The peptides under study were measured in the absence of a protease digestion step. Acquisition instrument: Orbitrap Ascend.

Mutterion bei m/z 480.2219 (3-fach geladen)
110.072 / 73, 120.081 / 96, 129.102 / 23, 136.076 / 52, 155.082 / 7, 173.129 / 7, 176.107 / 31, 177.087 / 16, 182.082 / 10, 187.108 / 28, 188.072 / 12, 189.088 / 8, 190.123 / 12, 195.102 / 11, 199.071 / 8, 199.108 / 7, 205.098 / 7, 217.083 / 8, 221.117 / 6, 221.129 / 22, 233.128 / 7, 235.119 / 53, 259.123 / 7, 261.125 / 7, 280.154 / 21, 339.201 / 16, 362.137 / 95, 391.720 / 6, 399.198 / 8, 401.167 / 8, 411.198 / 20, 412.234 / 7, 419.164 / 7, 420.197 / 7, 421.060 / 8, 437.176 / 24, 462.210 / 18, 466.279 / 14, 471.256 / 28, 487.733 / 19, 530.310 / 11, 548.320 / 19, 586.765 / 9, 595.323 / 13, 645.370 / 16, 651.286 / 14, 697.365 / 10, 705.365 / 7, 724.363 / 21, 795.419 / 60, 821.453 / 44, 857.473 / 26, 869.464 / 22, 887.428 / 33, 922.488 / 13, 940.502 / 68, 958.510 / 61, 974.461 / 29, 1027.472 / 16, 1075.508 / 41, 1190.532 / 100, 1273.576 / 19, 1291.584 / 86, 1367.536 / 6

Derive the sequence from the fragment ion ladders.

Given a precursor m/z of 480.2219 and a charge of 3+, the neutral mass equals 1437.644 Da.

For the y series, read from the C-terminus and start from water plus a proton (19.018):
y1 182.082: +163.064 = Y
y3 466.279: +284.197 = a gap (could be K + R, in either order)
y4 595.323: +129.044 = E
y5 724.363: +129.040 = E
y6 887.428: +163.065 = Y
y7 974.461: +87.033 = S
y8 1075.508: +101.047 = T
y9 1190.532: +115.024 = D
y10 1291.584: +101.052 = T
Intact peptide (MH+) less the final y ion: 147.07 = F

These singly charged ions give only part of the sequence: FTDTSYEE[284.197]Y.

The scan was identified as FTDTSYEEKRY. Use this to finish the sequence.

The gap of 284.197 is KR, calculated 284.196.
The whole peptide comes to 1437.641 Da, against 1437.644 measured.

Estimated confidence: very high, 99%
Fragment assignments:
  120.081 imm. F
  136.076 imm. Y
  182.082 y1
  221.129 a2
  466.279 y3
  487.733 y7++
  586.765 y9-H2O++
  595.323 y4
  724.363 y5
  887.428 y6
  974.461 y7
  1075.508 y8
  1190.532 y9
  1273.576 y10-H2O
  1291.584 y10
Likely interfering peptide: HPSLLPHSA/2 at m/z 479.76, with y2 177.087, b2 235.119, y4 411.198, b5 548.320, b6 645.370, y8 821.453, b8 869.464